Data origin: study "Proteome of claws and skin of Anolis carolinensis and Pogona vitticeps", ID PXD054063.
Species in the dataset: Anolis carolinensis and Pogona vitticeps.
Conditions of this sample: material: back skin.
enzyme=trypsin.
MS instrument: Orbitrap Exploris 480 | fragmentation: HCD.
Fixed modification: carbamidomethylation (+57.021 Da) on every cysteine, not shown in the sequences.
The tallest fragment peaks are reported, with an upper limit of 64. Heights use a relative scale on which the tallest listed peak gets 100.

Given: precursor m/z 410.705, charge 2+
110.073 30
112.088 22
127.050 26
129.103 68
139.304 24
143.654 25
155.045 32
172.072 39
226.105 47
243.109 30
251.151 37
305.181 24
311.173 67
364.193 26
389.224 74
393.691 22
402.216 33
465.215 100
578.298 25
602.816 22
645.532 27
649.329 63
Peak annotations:
| m/z | ion |
|---|---|
| 129.103 | y1-H2O |
| 155.045 | b2-NH3 |
| 172.072 | b2 |
| 243.109 | b3 |
| 305.181 | y3 |
| 465.215 | y4 |
| 578.298 | y5 |
| 649.329 | y6 |
Suggested sequence: GNAICSAK, high, 99%
Modifications: only the fixed ones
Theoretical neutral mass: 819.3909 Da
Protein: Titin (TTN, A0ABM5EUM0)
Location: 1334-1341
Observed mass: 819.395 Da
Order taken from the database: G1-N2, S6-K8